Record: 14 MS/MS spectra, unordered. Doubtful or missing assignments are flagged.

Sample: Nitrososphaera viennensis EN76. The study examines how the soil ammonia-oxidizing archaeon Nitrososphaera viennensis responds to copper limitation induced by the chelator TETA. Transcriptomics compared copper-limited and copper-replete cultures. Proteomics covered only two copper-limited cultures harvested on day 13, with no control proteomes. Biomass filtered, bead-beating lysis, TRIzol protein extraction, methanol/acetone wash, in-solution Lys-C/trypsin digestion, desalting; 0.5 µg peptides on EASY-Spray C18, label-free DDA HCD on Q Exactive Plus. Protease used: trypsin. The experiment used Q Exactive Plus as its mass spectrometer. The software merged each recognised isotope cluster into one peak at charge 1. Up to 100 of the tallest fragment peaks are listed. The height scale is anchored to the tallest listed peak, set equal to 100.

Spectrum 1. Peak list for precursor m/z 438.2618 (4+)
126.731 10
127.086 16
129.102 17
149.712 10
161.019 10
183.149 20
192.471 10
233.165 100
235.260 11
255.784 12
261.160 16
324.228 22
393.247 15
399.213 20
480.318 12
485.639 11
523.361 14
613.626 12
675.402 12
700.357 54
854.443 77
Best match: AKPIIIFLGPSLSHEK (probable)
Mods: none | Monoisotopic mass: 1749.0189 Da | Intensity explained: 45% | Measured neutral mass: 1749.018 Da
Fragment matches: 700.357 is y_6, 399.213 is y_7^2, 854.443 is y_8, 523.361 is b_5, 129.102 is y_1-H2O, 393.247 is b_4-NH3, 324.228 is internal PII

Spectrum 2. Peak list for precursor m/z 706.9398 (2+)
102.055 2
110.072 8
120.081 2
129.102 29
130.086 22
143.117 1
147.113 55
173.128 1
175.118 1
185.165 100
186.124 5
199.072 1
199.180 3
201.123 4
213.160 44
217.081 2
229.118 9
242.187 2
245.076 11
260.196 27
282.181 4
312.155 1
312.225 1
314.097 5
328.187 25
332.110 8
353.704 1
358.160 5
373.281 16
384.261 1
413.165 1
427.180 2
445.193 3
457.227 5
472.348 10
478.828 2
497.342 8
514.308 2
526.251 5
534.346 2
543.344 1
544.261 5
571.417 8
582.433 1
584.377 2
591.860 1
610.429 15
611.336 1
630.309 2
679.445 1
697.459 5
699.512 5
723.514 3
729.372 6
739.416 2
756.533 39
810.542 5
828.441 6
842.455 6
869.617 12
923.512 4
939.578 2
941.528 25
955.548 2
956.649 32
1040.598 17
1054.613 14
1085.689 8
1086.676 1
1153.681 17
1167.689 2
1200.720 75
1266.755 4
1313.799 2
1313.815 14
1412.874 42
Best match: VLDESLGKVVLIK (secure)
Mods: none | Monoisotopic mass: 1411.8650 Da | Intensity explained: 85% | Measured neutral mass: 1411.865 Da
Fragment matches: 147.113 is y_1, 260.196 is y_2, 373.281 is y_3, 472.348 is y_4, 571.417 is y_5, 699.512 is y_6, 756.533 is y_7, 869.617 is y_8, 956.649 is y_9, 478.828 is y_9^2, 1085.689 is y_10, 543.344 is y_10^2, 1200.720 is y_11, 1313.799 is y_12, 213.160 is b_2, 328.187 is b_3, 457.227 is b_4, 544.261 is b_5, 842.455 is b_8, 941.528 is b_9, 1040.598 is b_10, 1153.681 is b_11, 1266.755 is b_12, 129.102 is y_1-H2O, 130.086 is y_1-NH3, 242.187 is y_2-H2O, 534.346 is y_10-H2O^2, 591.860 is y_11-H2O^2, 526.251 is b_5-H2O, 923.512 is b_9-H2O, 185.165 is a_2, 1412.874 is p, 173.128 is internal SL-CO, 186.124 is internal GK, 199.072 is internal ES-H2O, 201.123 is internal SL, 217.081 is internal ES, 229.118 is internal LD, 245.076 is internal DE, 312.225 is internal VVL, 314.097 is internal DES-H2O, 332.110 is internal DES, 358.160 is internal LDE, 384.261 is internal GKVV, 445.193 is internal LDES, 102.055 is Imm-E

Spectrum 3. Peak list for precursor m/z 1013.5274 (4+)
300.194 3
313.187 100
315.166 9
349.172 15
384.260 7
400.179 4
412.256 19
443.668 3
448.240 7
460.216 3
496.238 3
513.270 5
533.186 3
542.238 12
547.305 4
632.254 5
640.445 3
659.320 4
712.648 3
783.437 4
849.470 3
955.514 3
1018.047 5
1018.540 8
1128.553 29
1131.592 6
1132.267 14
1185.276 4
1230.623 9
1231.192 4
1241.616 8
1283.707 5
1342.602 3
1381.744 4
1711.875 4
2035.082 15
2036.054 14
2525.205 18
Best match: AQLVSC[Carbamidomethyl]PGC[Carbamidomethyl]M[Oxidation]AVTSLLALKPLIENNLIDTEHVVVDSK (probable)
Mods: carbamidomethylation on C6, carbamidomethylation on C9 and oxidation on M10 | Monoisotopic mass: 4050.0840 Da | Intensity explained: 64% | Measured neutral mass: 4050.080 Da
Fragment matches: 349.172 is y_3, 448.240 is y_4, 547.305 is y_5, 783.437 is y_7, 1128.553 is y_10, 1711.875 is y_15, 2035.082 is y_18, 1018.047 is y_18^2, 1131.592 is y_31^3, 313.187 is b_3, 412.256 is b_4, 659.320 is b_6, 384.260 is a_4, 300.194 is internal LVS, 533.186 is internal PGC[Carbamidomethyl]M[Oxidation]A, 632.254 is internal PGC[Carbamidomethyl]M[Oxidation]AV, 1018.540 is y_18^2 isotope

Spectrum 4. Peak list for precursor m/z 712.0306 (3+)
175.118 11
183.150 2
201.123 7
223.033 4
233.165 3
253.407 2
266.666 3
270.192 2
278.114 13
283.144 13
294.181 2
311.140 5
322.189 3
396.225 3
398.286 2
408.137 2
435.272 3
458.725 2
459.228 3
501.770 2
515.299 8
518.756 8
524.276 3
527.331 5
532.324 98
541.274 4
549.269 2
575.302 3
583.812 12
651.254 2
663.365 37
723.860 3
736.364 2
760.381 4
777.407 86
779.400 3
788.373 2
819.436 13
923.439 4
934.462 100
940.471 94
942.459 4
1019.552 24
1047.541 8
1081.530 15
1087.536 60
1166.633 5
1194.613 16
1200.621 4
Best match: RLKEYEDIFYNMPLFR (secure)
Mods: none | Monoisotopic mass: 2133.0717 Da | Intensity explained: 87% | Measured neutral mass: 2133.070 Da
Fragment matches: 175.118 is y_1, 322.189 is y_2, 435.272 is y_3, 532.324 is y_4, 266.666 is y_4^2, 663.365 is y_5, 777.407 is y_6, 940.471 is y_7, 1087.536 is y_8, 1200.621 is y_9, 270.192 is b_2, 398.286 is b_3, 527.331 is b_4, 819.436 is b_6, 934.462 is b_7, 1047.541 is b_8, 524.276 is b_8^2, 1194.613 is b_9, 736.364 is b_11^2, 515.299 is y_4-NH3, 760.381 is y_6-NH3, 923.439 is y_7-NH3, 458.725 is b_7-H2O^2, 1019.552 is a_8, 278.114 is internal YN, 283.144 is internal FY-CO, 311.140 is internal FY, 408.137 is internal YED

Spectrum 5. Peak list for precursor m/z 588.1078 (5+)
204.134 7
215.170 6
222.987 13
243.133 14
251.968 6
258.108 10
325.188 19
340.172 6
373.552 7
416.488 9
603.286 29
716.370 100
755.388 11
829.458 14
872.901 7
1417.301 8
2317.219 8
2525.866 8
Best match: FRPDSLIEGAIEVAEEVHAGLVREDGK (uncertain)
Measured neutral mass: 2935.503 Da
Fragment matches: 204.134 is y_2, 755.388 is y_14^2, 603.286 is b_5, 716.370 is b_6, 829.458 is b_7, 2317.219 is y_22-NH3, 243.133 is internal IE, 258.108 is internal EGA

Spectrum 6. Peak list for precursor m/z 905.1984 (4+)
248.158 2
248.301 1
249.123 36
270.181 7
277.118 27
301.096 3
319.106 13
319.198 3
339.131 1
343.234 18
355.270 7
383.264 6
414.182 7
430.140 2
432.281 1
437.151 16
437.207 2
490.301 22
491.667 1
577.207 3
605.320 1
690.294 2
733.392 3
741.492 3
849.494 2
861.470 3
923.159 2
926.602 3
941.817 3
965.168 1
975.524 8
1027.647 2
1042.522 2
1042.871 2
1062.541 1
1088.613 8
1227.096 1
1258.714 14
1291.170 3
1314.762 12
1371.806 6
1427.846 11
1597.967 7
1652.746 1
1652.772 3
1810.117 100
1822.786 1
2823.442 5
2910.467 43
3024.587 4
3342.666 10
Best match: FEC[Carbamidomethyl]GTISGGEGPLRPGHYDTDIGILNKQDFPVK (probable)
Mods: carbamidomethylation on C3 | Monoisotopic mass: 3616.7620 Da | Intensity explained: 53% | Measured neutral mass: 3616.764 Da
Fragment matches: 343.234 is y_3, 490.301 is y_4, 605.320 is y_5, 733.392 is y_6, 861.470 is y_7, 975.524 is y_8, 1088.613 is y_9, 1258.714 is y_11, 1371.806 is y_12, 2823.442 is y_26, 941.817 is y_26^3, 2910.467 is y_27, 277.118 is b_2, 437.151 is b_3, 577.207 is b_5-H2O, 690.294 is b_6-H2O, 249.123 is a_2, 301.096 is internal C[Carbamidomethyl]GT-H2O, 319.106 is internal C[Carbamidomethyl]GT

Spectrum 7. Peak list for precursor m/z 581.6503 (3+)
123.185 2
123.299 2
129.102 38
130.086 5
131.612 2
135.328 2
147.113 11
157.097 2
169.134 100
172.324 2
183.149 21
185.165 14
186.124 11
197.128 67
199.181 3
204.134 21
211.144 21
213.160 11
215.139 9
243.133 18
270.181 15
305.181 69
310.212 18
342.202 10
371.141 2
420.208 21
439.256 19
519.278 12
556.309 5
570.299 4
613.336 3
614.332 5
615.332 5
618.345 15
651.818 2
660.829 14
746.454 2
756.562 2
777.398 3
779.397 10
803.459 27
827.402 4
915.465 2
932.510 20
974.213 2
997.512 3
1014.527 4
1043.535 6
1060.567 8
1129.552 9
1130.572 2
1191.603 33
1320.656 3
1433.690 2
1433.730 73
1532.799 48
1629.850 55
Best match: IPVLEMQEGKVVDTGK (secure)
Mods: none | Monoisotopic mass: 1741.9284 Da | Intensity explained: 90% | Measured neutral mass: 1741.929 Da
Fragment matches: 147.113 is y_1, 204.134 is y_2, 305.181 is y_3, 420.208 is y_4, 519.278 is y_5, 618.345 is y_6, 803.459 is y_8, 932.510 is y_9, 1060.567 is y_10, 1191.603 is y_11, 1320.656 is y_12, 660.829 is y_12^2, 1433.730 is y_13, 1532.799 is y_14, 1629.850 is y_15, 211.144 is b_2, 310.212 is b_3, 997.512 is b_9, 129.102 is y_1-H2O, 130.086 is y_1-NH3, 186.124 is y_2-H2O, 1043.535 is y_10-NH3, 651.818 is y_12-H2O^2, 183.149 is a_2, 169.134 is internal PV-CO, 185.165 is internal VL-CO, 197.128 is internal PV, 213.160 is internal VL, 215.139 is internal LE-CO, 243.133 is internal LE, 342.202 is internal VLE, 439.256 is internal PVLE, 570.299 is internal PVLEM

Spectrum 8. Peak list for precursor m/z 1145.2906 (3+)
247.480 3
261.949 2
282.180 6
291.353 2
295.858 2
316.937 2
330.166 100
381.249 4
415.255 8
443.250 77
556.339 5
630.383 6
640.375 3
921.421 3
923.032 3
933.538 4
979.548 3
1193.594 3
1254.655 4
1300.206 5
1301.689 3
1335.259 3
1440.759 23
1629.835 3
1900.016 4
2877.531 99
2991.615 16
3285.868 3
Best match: SEIIIPLAVLDELQAQASTNKEHGFVGLAEIK (uncertain)
Measured neutral mass: 3432.850 Da
Fragment matches: 630.383 is y_6, 933.538 is y_9, 2991.615 is y_28, 330.166 is b_3, 443.250 is b_4, 556.339 is b_5, 415.255 is a_4, 282.180 is internal PLA, 381.249 is internal PLAV

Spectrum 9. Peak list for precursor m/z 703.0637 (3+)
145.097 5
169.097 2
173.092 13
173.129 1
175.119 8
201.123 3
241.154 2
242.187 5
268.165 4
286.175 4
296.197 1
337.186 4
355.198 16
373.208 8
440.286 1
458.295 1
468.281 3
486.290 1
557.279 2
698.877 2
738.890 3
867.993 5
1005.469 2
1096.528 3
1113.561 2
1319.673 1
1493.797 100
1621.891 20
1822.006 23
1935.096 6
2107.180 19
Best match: TAISLKPAVLPNTFGRHER (probable)
Mods: none | Monoisotopic mass: 2106.1698 Da | Intensity explained: 96% | Measured neutral mass: 2106.169 Da
Fragment matches: 175.119 is y_1, 1113.561 is y_9, 557.279 is y_9^2, 698.877 is y_12^2, 1493.797 is y_13, 1621.891 is y_14, 867.993 is y_15^2, 1822.006 is y_16, 1935.096 is y_17, 173.092 is b_2, 286.175 is b_3, 373.208 is b_4, 486.290 is b_5, 1096.528 is y_9-NH3, 738.890 is y_13-NH3^2, 268.165 is b_3-H2O, 355.198 is b_4-H2O, 468.281 is b_5-H2O, 145.097 is a_2, 458.295 is a_5, 2107.180 is p, 169.097 is internal PA, 173.129 is internal IS-CO, 201.123 is internal IS, 242.187 is internal LK

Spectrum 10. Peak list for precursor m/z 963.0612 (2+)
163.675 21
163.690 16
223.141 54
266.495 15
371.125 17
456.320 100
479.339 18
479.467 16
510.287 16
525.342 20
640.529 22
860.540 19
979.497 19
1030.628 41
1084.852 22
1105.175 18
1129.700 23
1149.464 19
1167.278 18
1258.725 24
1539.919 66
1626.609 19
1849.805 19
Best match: AVGGTPLAEVYGLLQPVLK (probable)
Mods: none | Monoisotopic mass: 1924.1033 Da | Intensity explained: 37% | Measured neutral mass: 1924.108 Da
Fragment matches: 456.320 is y_4, 1030.628 is y_9, 1129.700 is y_10, 1539.919 is y_14

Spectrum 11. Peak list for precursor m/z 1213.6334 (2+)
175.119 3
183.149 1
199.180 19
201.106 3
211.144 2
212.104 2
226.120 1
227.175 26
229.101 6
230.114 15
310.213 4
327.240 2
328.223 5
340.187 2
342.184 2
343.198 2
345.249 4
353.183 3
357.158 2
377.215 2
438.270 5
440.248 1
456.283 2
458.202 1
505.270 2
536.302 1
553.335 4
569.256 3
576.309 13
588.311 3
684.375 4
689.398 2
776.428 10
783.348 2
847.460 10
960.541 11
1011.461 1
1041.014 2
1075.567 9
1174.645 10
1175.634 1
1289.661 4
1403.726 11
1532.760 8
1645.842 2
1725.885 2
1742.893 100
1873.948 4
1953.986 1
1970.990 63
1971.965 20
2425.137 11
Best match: IITQPMPLENDVDLASIAQTTR (secure)
Mods: none | Monoisotopic mass: 2425.2523 Da | Intensity explained: 88% | Measured neutral mass: 2425.252 Da
Fragment matches: 175.119 is y_1, 377.215 is y_3, 505.270 is y_4, 576.309 is y_5, 689.398 is y_6, 776.428 is y_7, 847.460 is y_8, 960.541 is y_9, 1075.567 is y_10, 1174.645 is y_11, 1289.661 is y_12, 1403.726 is y_13, 1532.760 is y_14, 1645.842 is y_15, 1742.893 is y_16, 1873.948 is y_17, 1970.990 is y_18, 227.175 is b_2, 328.223 is b_3, 456.283 is b_4, 553.335 is b_5, 684.375 is b_6, 1725.885 is y_16-NH3, 1041.014 is y_19-H2O^2, 310.213 is b_3-H2O, 438.270 is b_4-H2O, 536.302 is b_5-NH3, 199.180 is a_2, 183.149 is internal PL-CO, 201.106 is internal PM-CO, 211.144 is internal PL, 212.104 is internal TQ-H2O, 226.120 is internal QP, 229.101 is internal PM, 230.114 is internal TQ, 340.187 is internal PLE, 342.184 is internal MPL, 343.198 is internal ITQ, 357.158 is internal QPM, 440.248 is internal ITQP, 569.256 is internal PLEND

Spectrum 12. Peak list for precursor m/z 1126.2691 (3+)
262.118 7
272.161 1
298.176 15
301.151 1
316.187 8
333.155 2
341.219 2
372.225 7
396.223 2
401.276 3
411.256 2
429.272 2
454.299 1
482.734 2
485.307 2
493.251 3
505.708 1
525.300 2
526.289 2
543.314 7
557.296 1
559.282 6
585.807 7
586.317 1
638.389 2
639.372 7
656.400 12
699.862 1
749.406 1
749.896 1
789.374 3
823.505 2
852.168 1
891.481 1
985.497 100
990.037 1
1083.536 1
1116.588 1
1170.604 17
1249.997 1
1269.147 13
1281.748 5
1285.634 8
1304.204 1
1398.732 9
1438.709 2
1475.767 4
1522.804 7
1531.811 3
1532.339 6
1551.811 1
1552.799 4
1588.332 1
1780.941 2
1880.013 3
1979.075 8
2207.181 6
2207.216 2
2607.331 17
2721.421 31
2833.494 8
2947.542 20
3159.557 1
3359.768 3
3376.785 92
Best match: TTLLNILAGLDRPSEGEVVLDGKPVTETGPER (probable)
Mods: none | Monoisotopic mass: 3375.7886 Da | Intensity explained: 79% | Measured neutral mass: 3375.785 Da
Fragment matches: 559.282 is y_5, 789.374 is y_7, 985.497 is y_9, 493.251 is y_9^2, 557.296 is y_10^2, 1170.604 is y_11, 585.807 is y_11^2, 1285.634 is y_12, 1398.732 is y_13, 699.862 is y_13^2, 749.406 is y_14^2, 1269.147 is y_24^2, 2721.421 is y_26, 316.187 is b_3, 429.272 is b_4, 543.314 is b_5, 656.400 is b_6, 1281.748 is b_12, 1780.941 is b_17, 1880.013 is b_18, 1979.075 is b_19, 990.037 is b_19^2, 2207.181 is b_21, 1522.804 is y_29-NH3^2, 298.176 is b_3-H2O, 411.256 is b_4-H2O, 525.300 is b_5-H2O, 526.289 is b_5-NH3, 638.389 is b_6-H2O, 639.372 is b_6-NH3, 823.505 is b_8-NH3, 401.276 is a_4, 3376.785 is p, 301.151 is internal DGK, 341.219 is internal LLN, 454.299 is internal LLNI

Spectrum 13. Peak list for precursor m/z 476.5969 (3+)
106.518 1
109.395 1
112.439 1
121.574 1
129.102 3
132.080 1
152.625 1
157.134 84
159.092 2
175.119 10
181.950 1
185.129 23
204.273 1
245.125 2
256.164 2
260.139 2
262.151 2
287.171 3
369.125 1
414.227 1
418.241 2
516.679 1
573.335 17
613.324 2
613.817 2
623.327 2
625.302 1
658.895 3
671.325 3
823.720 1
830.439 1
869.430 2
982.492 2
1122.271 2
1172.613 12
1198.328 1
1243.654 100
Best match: AIAWRQEPTISR (secure)
Mods: none | Monoisotopic mass: 1426.7681 Da | Intensity explained: 88% | Measured neutral mass: 1426.769 Da
Fragment matches: 175.119 is y_1, 262.151 is y_2, 573.335 is y_5, 287.171 is y_5^2, 830.439 is y_7, 1172.613 is y_9, 1243.654 is y_10, 185.129 is b_2, 256.164 is b_3, 245.125 is y_2-NH3, 613.324 is y_10-H2O^2, 613.817 is y_10-NH3^2, 157.134 is a_2, 414.227 is internal AWR, 159.092 is Imm-W

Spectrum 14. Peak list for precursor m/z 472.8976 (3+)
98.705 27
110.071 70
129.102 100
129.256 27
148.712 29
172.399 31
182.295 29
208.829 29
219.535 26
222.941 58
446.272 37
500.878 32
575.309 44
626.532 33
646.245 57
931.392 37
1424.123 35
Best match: HDYTEPVEISAR (probable)
Mods: none | Monoisotopic mass: 1415.6681 Da | Intensity explained: 30% | Measured neutral mass: 1415.671 Da
Fragment matches: 446.272 is y_4, 575.309 is y_5, 646.245 is b_5, 110.071 is Imm-H